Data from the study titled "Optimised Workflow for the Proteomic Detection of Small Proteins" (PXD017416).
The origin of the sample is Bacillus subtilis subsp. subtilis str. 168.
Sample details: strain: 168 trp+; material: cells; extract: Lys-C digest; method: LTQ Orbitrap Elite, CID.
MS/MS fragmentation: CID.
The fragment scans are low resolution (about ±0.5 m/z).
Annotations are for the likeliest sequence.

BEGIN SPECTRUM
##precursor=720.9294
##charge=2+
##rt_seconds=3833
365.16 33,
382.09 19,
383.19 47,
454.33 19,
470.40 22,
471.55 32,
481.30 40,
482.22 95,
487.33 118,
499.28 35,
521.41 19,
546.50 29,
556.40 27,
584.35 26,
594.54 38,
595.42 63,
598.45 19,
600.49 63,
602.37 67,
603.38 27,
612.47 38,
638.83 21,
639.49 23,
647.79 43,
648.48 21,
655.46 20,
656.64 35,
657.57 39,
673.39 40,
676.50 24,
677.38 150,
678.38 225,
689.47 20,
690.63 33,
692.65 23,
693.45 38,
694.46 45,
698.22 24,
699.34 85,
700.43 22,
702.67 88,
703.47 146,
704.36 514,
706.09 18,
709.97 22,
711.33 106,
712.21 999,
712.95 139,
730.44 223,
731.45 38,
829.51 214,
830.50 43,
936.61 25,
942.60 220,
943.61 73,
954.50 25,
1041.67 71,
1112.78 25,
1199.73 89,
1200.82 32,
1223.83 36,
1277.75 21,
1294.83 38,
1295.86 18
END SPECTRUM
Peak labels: p-H2O++ = 712.21; y7 = 730.44; y9 = 942.60; y8 = 829.51; y4 = 487.33; b7 = 711.33; b5-NH3 = 482.22; y12 = 1199.73; y9 isotope = 943.61; y10 = 1041.67; y5 = 602.37; b6-NH3 = 595.42; y12++ = 600.49; b4-NH3 = 383.19; b7-NH3 = 694.46; y8 isotope = 830.50; b5-H2O = 481.30; y6 = 673.39; y7 isotope = 731.45; b6 = 612.47; b7-H2O = 693.45; b12 = 1223.83; b5 = 499.28; y12 isotope = 1200.82; y5 isotope = 603.38; y11 = 1112.78; b10-H2O = 936.61; b10 = 954.50; y4-NH3 = 470.40; b13-NH3 = 1277.75; y6-H2O = 655.46
Suggested sequence: QISAVIVGADRIAK (99%)
Modified residues: none | Formula: C63H113N19O19 | Error: -1.2 ppm | Matched intensity: 60% | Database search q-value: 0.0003